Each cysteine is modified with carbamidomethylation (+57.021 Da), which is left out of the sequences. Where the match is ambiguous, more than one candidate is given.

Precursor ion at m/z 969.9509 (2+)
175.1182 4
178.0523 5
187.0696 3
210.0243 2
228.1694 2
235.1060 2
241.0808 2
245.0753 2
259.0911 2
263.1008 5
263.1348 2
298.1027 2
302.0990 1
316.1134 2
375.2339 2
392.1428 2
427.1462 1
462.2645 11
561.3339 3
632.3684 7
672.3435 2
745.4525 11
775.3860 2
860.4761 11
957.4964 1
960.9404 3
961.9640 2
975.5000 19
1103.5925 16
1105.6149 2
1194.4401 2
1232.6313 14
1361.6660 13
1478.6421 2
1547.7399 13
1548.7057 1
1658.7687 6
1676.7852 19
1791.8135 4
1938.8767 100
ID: FDEGEEEKDDLAVSSIR (prob. 0.99)
Modified residues: none
Molecular formula: C81H127N21O34
Theoretical neutral mass: 1937.8854 Da
Error: +0.9 ppm
Explained intensity: 93%
Bond coverage: 14 of 16
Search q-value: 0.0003
Neutral mass: 1937.887 Da
Assignments:
175.1182,y1
187.0696,int(EG)
235.1060,a2
241.0808,int(EE-H2O)
245.0753,int(DE)
259.0911,int(EE)
263.1008,b2
298.1027,int(EGE-H2O)
302.0990,int(DEG)
316.1134,int(EGE)
375.2339,y3
392.1428,b3
462.2645,y4
561.3339,y5
632.3684,y6
672.3435,y12-H2O 2+
745.4525,y7
860.4761,y8
957.4964,y9-H2O
960.9404,precursor-H2O 2+
975.5000,y9
1103.5925,y10
1194.4401,b10
1232.6313,y11
1361.6660,y12
1547.7399,y14
1658.7687,y15-H2O
1676.7852,y15
1791.8135,y16
1938.8767,precursor

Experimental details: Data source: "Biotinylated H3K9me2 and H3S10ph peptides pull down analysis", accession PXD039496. Derived from Mus musculus. Mouse spermatogonial stem cells were differentiated in vitro for 48 h by co-culture with testicular somatic cells, and lysates were used for pull-down with biotinylated histone H3 peptides. Unmodified H3, H3K9me2 and H3S10ph peptide baits (three replicates each) were compared to identify modification-specific binding proteins. The sample: strain: EGFP-SSC cell line; material: spermatogonial stem cell lysate; treatment: H3K9me2 peptide bait; time: 48 h differentiation co-culture; extract: biotin-streptavidin peptide pull-down, on-bead digest. Enzyme used for proteolysis: trypsin. The instrument in this experiment was Orbitrap Fusion Lumos. Note that fragments of known charge are reported as if singly charged.